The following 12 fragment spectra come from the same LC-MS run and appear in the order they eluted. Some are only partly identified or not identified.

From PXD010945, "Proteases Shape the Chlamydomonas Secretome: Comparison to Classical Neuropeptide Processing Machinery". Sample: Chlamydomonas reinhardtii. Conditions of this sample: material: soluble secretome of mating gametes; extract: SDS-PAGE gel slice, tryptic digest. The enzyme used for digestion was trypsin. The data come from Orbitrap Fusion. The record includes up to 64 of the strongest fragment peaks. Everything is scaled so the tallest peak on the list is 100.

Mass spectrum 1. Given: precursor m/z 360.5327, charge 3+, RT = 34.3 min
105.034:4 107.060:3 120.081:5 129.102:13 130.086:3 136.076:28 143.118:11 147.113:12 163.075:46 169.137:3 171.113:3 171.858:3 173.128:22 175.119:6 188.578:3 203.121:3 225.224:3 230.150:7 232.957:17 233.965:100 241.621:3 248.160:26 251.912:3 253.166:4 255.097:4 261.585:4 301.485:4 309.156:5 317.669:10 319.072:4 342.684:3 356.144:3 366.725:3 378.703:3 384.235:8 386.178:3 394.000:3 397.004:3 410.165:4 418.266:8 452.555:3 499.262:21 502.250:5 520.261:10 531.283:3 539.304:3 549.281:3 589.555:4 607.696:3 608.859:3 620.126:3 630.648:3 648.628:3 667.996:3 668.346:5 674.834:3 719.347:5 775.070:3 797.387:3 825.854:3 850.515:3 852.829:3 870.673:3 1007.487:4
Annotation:
- 147.113: y1
- 248.160: y2
- 418.266: y4
- 384.235: b3
- 499.262: b4
- 719.347: b6
- 129.102: y1-H2O
- 130.086: y1-NH3
- 230.150: y2-H2O
- 253.166: b2-NH3
- 241.621: b4-NH3(2+)
- 386.178: RND internal
- 136.076: imm Y
Best candidate: LRNDYGITK, fairly high, 95%
Formula: C47H78N14O15
Bond coverage: 6 of 8
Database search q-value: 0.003
Protein: valine--tRNA ligase (CHLRE_12g537100v5, A0A2K3D577)
Taxon: Chlamydomonas reinhardtii
Precursor neutral mass: 1078.576 Da

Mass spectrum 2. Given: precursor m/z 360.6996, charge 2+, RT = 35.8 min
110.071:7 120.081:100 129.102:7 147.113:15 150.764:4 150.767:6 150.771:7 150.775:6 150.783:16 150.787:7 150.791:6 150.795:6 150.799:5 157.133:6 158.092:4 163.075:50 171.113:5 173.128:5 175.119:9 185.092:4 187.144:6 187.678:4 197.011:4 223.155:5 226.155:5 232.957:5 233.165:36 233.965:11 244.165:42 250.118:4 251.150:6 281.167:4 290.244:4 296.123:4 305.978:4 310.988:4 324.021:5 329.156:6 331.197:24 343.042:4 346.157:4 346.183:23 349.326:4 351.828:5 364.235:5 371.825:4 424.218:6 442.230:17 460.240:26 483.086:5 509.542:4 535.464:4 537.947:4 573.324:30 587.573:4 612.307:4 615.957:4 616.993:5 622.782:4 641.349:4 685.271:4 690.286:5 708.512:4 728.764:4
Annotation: none
Best candidate: no peptide assigned
Precursor neutral mass: 719.385 Da

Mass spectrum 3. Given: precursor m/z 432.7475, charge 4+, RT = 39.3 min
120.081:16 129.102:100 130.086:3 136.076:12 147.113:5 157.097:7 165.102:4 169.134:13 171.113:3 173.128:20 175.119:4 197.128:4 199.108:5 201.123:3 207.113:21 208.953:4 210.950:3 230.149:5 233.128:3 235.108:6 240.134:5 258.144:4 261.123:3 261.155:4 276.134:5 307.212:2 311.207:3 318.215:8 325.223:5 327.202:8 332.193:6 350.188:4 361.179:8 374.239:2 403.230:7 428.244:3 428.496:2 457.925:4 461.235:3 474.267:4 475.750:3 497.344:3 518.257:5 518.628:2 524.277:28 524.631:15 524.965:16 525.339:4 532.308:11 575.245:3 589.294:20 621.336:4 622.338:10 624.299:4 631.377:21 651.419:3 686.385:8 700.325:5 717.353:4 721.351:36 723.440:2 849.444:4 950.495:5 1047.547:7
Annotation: none
Best candidate: unknown
Precursor neutral mass: 1726.961 Da

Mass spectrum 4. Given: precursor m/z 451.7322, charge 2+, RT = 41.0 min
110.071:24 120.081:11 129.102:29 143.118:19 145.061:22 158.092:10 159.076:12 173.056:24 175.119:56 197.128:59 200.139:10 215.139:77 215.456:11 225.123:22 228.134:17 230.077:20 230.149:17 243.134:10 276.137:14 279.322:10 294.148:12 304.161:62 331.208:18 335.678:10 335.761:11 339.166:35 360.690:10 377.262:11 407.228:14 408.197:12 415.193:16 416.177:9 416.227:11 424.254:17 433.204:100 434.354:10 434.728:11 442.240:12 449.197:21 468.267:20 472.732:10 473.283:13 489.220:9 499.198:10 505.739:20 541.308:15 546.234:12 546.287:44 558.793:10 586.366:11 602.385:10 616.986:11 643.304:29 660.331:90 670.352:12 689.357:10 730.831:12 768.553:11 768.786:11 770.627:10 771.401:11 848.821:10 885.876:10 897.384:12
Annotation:
- 175.119: y1
- 304.161: y2
- 433.204: y3
- 546.287: y4
- 660.331: y5
- 243.134: b2
- 158.092: y1-NH3
- 415.193: y3-H2O
- 416.177: y3-NH3
- 643.304: y5-NH3
- 225.123: b2-H2O
- 339.166: b3-H2O
- 215.139: a2
- 200.139: LN-CO internal
- 228.134: LN internal
Best candidate: ELNIEER, fairly high, 95%
Formula: C37H63N11O15
Bond coverage: 5 of 6
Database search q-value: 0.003
Protein: Phytoene dehydrogenase (PDS, Q6J213)
Taxon: Chlamydomonas reinhardtii
Precursor neutral mass: 901.450 Da

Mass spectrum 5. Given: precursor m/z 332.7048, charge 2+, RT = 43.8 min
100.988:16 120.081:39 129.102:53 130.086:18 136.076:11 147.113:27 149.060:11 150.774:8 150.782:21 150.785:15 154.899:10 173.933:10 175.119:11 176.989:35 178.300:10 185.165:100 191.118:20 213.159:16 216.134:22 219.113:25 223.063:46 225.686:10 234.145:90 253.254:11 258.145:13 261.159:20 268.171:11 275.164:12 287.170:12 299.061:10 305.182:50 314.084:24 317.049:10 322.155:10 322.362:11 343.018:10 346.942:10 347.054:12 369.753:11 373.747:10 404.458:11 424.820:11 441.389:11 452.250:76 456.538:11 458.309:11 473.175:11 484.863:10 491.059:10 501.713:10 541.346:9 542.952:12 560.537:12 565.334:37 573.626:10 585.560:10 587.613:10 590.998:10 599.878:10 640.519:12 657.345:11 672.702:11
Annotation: none
Best candidate: unidentified
Precursor neutral mass: 663.395 Da

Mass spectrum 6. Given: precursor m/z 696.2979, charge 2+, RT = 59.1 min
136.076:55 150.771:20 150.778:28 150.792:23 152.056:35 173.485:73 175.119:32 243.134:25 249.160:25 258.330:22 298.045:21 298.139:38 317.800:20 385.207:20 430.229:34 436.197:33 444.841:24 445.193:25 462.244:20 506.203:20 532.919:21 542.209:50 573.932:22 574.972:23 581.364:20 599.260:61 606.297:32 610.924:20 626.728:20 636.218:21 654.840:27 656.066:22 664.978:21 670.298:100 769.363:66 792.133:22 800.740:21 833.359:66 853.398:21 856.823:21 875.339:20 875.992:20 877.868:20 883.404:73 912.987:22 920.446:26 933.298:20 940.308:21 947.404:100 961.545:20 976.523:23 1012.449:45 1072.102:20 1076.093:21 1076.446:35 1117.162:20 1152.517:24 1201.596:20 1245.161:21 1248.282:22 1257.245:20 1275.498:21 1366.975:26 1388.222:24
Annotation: none
Best candidate: not identified
Precursor neutral mass: 1390.581 Da

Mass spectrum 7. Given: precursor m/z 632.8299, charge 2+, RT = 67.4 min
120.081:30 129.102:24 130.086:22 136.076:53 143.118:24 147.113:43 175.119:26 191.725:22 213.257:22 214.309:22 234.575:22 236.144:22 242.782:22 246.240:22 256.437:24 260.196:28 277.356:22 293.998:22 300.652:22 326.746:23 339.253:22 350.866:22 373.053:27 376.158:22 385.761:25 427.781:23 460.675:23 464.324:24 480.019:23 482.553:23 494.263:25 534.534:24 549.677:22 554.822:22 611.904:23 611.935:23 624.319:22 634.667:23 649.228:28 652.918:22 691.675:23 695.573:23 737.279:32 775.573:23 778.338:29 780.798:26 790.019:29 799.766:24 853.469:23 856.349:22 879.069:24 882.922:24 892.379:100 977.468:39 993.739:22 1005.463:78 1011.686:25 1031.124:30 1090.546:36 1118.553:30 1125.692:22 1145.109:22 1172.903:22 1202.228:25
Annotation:
- 147.113: y1
- 260.196: y2
- 778.338: b6
- 892.379: b7
- 1005.463: b8
- 1118.553: b9
- 129.102: y1-H2O
- 130.086: y1-NH3
- 1090.546: y9-H2O
- 977.468: a8
- 624.319: precursor-NH3(2+)
- 120.081: imm F
Best candidate: RDETFENIIK, medium, 70%
Precursor neutral mass: 1263.645 Da

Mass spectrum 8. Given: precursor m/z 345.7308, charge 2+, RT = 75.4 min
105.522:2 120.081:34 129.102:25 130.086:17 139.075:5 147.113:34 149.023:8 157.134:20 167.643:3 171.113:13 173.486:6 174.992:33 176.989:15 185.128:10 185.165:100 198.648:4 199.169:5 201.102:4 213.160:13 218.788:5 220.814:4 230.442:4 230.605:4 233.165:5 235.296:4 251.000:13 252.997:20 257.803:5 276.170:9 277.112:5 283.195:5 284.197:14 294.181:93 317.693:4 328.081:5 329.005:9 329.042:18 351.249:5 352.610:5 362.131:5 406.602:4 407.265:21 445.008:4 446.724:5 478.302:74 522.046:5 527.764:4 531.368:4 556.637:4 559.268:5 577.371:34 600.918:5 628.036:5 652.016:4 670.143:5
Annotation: none
Best candidate: not identified
Precursor neutral mass: 689.447 Da

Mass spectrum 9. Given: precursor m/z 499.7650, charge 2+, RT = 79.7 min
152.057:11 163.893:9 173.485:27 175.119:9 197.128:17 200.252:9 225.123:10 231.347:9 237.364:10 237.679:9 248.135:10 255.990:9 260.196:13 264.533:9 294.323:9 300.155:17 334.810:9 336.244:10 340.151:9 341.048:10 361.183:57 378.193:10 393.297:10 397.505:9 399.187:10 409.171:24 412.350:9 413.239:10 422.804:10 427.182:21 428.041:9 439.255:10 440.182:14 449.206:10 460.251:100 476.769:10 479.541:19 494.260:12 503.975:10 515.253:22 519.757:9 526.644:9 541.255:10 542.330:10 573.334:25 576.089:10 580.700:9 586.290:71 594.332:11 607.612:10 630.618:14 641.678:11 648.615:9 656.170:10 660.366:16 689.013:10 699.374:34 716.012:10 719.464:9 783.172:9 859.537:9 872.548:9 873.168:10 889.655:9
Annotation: none
Best candidate: unknown
Precursor neutral mass: 997.515 Da

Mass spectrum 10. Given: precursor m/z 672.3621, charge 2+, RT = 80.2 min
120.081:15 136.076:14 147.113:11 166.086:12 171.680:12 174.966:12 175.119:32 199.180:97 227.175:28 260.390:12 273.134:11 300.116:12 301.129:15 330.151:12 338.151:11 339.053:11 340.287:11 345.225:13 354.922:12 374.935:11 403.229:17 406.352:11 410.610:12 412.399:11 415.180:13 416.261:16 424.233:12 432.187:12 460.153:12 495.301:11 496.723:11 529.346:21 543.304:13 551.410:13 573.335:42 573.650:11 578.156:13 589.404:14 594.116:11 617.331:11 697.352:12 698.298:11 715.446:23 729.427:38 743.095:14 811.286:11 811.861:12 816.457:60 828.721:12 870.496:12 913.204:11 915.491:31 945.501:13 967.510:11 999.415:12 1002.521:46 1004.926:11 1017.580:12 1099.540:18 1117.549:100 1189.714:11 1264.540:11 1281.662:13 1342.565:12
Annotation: none
Best candidate: no reliable match
Precursor neutral mass: 1342.710 Da

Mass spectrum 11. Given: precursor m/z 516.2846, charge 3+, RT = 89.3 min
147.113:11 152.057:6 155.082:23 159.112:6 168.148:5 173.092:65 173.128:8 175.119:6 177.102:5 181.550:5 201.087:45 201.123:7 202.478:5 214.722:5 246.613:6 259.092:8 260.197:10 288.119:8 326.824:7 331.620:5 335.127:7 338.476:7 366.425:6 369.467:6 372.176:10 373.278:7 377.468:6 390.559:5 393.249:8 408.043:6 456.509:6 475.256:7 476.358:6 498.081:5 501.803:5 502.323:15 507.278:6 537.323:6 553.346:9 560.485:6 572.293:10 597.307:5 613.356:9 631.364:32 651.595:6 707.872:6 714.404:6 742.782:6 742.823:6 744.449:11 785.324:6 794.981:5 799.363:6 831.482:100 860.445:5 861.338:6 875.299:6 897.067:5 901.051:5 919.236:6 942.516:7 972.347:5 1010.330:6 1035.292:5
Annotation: none
Best candidate: no reliable match
Precursor neutral mass: 1545.832 Da
A peptide near this m/z would explain some peaks: AESLEELLK/2 at m/z 516.28, with y1 147.113, b2 201.087, y2 260.197, b3 288.119, y3 373.278, y4 502.323, y5 631.364, y6 744.449, y7 831.482

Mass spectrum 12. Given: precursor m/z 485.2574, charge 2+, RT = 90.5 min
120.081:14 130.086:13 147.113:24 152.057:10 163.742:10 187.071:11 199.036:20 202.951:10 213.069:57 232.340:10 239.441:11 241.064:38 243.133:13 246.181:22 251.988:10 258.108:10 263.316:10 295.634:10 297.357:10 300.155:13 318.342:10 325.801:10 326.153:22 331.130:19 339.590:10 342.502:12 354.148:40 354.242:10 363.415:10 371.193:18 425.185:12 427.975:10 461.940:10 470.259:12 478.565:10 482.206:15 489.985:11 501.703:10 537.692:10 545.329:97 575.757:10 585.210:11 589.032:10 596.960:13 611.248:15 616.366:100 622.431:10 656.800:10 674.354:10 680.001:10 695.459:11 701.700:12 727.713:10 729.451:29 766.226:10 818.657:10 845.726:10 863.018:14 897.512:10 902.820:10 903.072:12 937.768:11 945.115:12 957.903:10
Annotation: none
Best candidate: unidentified
Precursor neutral mass: 968.500 Da